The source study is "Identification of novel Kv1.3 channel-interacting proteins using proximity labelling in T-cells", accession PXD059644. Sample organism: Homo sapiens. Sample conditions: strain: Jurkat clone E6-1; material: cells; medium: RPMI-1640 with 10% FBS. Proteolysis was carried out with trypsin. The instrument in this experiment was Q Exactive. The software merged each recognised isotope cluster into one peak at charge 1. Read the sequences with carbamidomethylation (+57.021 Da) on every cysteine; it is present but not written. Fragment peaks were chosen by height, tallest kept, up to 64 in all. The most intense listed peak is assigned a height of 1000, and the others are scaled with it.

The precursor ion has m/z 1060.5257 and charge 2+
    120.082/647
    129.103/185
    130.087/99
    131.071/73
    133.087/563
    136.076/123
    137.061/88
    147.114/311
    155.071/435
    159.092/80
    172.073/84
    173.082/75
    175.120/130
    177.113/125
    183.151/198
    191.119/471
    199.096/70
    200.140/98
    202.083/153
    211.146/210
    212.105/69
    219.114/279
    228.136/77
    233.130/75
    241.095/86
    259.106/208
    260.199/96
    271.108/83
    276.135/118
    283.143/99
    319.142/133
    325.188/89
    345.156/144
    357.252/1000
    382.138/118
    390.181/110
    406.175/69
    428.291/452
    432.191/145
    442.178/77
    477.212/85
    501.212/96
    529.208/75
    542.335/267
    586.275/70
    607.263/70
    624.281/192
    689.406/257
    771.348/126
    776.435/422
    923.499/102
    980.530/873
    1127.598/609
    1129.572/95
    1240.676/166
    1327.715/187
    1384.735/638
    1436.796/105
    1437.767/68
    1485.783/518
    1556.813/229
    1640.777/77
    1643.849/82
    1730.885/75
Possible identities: {"AFGNSSATGSLFGFSFNAPLK": 0.99}
Elemental formula: C98H142N24O29; Monoisotopic mass: 2119.0375 Da; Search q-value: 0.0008; Precursor neutral mass: 2119.037 Da
Annotation: imm(F) 120.082; y1-H2O 129.103; y1-NH3 130.087; y1 147.114; internal GN 172.073; internal PL-CO 183.151; a2 191.119; internal NS 202.083; internal PL 211.146; b2 219.114; internal GNS-H2O 241.095; internal GNS 259.106; y2 260.199; b3 276.135; internal NAP 283.143; internal FGN 319.142; y3 357.252; b4 390.181; internal FGNS 406.175; y4 428.291; b5 477.212; y5 542.335; y6 689.406; y7 776.435; y8 923.499; y9 980.530; y10 1127.598; y11 1240.676; y12 1327.715; y13 1384.735; y14 1485.783; y15 1556.813; y16 1643.849; y17 1730.885